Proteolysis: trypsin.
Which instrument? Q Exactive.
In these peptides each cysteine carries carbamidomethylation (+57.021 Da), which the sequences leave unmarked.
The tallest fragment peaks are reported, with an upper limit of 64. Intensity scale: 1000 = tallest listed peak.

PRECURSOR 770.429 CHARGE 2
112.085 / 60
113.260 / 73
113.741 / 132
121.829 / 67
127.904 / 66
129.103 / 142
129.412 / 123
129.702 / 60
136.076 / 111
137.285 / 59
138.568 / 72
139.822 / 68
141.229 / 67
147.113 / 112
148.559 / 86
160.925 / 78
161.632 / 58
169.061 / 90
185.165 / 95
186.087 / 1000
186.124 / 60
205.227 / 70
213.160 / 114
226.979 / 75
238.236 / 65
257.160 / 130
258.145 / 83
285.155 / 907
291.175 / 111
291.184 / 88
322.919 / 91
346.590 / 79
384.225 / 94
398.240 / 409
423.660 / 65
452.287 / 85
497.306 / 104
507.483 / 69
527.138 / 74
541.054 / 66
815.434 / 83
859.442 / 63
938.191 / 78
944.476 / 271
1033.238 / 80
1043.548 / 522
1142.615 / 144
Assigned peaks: b2 at 186.087, b3 at 285.155, y9 at 1043.548, b4 at 398.240, y8 at 944.476, y10 at 1142.615, y1-H2O at 129.103, a3 at 257.160, internal-VL at 213.160, y1 at 147.113, b5 at 497.306, internal-VL-CO at 185.165, b2-NH3 at 169.061, y7 at 815.434, y2-NH3 at 258.145
Shortlist:
* ANVLVVENNAQLQK (almost certain, 99%)
Elemental formula: C66H114N20O22
Share of listed intensity explained: 63%
Neutral mass: 1538.843 Da